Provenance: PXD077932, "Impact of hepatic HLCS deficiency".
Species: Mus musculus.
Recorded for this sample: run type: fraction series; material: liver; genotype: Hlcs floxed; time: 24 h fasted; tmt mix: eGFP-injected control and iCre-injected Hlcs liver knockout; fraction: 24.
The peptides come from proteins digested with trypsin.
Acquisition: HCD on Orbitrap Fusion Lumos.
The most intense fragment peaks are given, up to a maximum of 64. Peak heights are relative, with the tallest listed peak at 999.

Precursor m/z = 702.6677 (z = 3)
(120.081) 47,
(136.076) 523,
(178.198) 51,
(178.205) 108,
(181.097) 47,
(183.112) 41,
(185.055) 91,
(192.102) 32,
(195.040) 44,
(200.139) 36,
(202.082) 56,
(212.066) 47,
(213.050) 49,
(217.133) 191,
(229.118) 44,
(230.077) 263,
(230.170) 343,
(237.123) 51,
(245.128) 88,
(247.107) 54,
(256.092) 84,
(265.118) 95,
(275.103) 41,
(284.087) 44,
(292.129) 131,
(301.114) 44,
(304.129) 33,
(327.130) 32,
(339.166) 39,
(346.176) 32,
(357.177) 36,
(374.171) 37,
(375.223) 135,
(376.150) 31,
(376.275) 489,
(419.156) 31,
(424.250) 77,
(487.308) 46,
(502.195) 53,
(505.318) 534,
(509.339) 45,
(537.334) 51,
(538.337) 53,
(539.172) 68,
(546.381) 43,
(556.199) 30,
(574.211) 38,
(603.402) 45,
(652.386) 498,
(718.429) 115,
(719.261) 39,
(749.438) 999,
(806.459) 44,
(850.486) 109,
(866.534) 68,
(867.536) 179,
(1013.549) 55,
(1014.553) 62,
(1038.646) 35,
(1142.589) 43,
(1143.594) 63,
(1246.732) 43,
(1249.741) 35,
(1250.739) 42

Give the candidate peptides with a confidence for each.
DNADGTYQVEYTPFEK[TMT6plex] - almost certain, 99%

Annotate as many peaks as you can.
y1 = 376.28, y2 = 505.32, y3 = 652.39, y4 = 749.44, y4 2+ = 375.22, y5 = 850.49, y6 = 1013.55, y7 = 1142.59, b2 = 230.08, b3 = 301.11, b6 = 574.21, y2-H2O = 487.31, b2-H2O = 212.07, b2-NH3 = 213.05, b3-NH3 = 284.09, b6-H2O = 556.20, b7-H2O = 719.26, a2 = 202.08, internal PF-CO = 217.13, internal VE = 229.12, internal TY-CO = 237.12, internal PF = 245.13, internal TY-H2O = 247.11, internal TY = 265.12, internal YQ = 292.13, internal QVE-H2O = 339.17, internal TPF = 346.18, internal QVE = 357.18, internal PFE = 374.17, imm(F) = 120.08, imm(Y) = 136.08, tag ion = 230.17, y6 M+1 = 1014.55

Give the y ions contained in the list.
y1, y2, y3, y4, y5, y6 and y7.

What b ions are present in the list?
b2, b3 and b6.

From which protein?
Filamin-B (Flnb, Q80X90), residues 1284 to 1299.

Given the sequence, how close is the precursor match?
The error is +1.0 ppm, given a calculated m/z of 702.6670.